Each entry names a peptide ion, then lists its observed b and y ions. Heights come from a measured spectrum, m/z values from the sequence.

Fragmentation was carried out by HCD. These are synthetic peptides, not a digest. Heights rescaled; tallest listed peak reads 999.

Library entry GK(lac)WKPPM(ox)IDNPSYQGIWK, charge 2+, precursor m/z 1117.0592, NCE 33
147.1128	98	y1+
258.1448	999	b2+
333.1921	248	y2+
444.2242	270	b3+
503.2976	98	y4+
631.3562	62	y5+
669.3719	56	b5+
831.4033	242	y14++
978.5043	170	y8+
1092.5472	91	y9+
1661.7992	215	y14+

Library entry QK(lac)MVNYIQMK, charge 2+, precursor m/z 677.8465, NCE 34
147.1128	458	y1+
278.1533	539	y2+
329.1819	394	b2+
406.2119	589	y3+
460.2224	148	b3+
519.2960	418	y4+
673.3338	60	b5+
682.3593	309	y5+
796.4022	874	y6+
895.4706	719	y7+
1026.5111	999	y8+
1208.5802	48	b9+

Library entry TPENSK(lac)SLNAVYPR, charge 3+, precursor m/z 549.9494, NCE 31
175.1190	362	y1+
199.1077	142	b2+
272.1717	441	y2+
303.1739	45	y5++
328.1503	60	b3+
408.6903	69	b7++
416.7374	7	y7++
435.2350	999	y3+
442.1932	120	b4+
460.2534	22	y8++
522.2538	74	b9++
529.2253	75	b5+
534.3035	581	y4+
557.7724	91	b10++
560.3115	11	y9++
605.3406	423	y5+
719.3835	541	y6+
725.3702	5	y12++
816.3734	253	b7+
832.4676	86	y7+
919.4996	84	y8+
929.4575	47	b8+
1043.5004	16	b9+
1114.5375	34	b10+
1213.6060	5	b11+

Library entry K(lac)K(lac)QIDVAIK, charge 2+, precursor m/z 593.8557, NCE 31
147.1128	999	y1+
260.1969	686	y2+
331.2340	140	y3+
401.2395	625	b2+
428.7424	92	b6++
430.3024	190	y4+
493.7977	40	y8++
529.2980	855	b3+
545.3293	115	y5+
642.3821	70	b4+
658.4134	253	y6+
757.4091	260	b5+
786.4720	446	y7+
856.4775	40	b6+
927.5146	153	b7+
986.5881	28	y8+
1040.5986	68	b8+

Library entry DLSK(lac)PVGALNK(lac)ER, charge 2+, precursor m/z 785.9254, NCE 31
175.1190	132	y1+
229.1183	132	b2+
304.1616	23	y2+
316.1503	84	b3+
477.2687	15	b9++
479.7694	6	y8++
504.2776	19	y3+
528.2958	126	y9++
613.3192	4	b5+
618.3206	20	y4+
628.3539	81	y10++
712.3876	20	b6+
731.4046	38	y5+
802.4418	28	y6+
859.4632	202	y7+
958.5316	69	y8+
1055.5844	999	y9+
1255.7004	11	y10+
1342.7325	18	y11+

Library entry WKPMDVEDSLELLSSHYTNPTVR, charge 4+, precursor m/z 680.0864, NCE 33
158.0944	160	b2++
175.1190	780	y1+
236.6475	73	y4++
315.1815	220	b2+
472.2878	555	y4+
494.2540	393	y8++
506.2633	125	y13+++
543.2748	85	b4+
581.2860	546	y10++
586.3307	266	y5+
637.8280	688	y11++
658.3018	164	b5+
687.3784	656	y6+
694.3701	600	y12++
757.3702	201	b6+
758.8914	753	y13++
815.4334	139	y14++
850.4418	999	y7+
858.9494	218	y15++
916.4629	351	y16++
987.5007	355	y8+
1001.4397	146	b8+
1074.5327	358	y9+
1088.4717	131	b9+
1161.5647	671	y10+
1274.6488	263	y11+

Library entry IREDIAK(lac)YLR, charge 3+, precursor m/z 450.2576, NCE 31
175.1190	323	y1+
200.1212	3	b3++
226.1368	53	y3++
257.6346	84	b4++
270.1924	29	b2+
288.2030	327	y2+
314.1767	13	b5++
326.1949	117	y4++
361.7134	77	y5++
399.2350	10	b3+
451.2664	999	y3+
514.2620	836	b4+
531.2849	15	b8++
618.3408	28	y9++
627.3461	468	b5+
651.3824	686	y4+
698.3832	241	b6+
722.4196	353	y5+
835.5036	8	y6+
898.4993	69	b7+
950.5306	7	y7+
1061.5626	9	b8+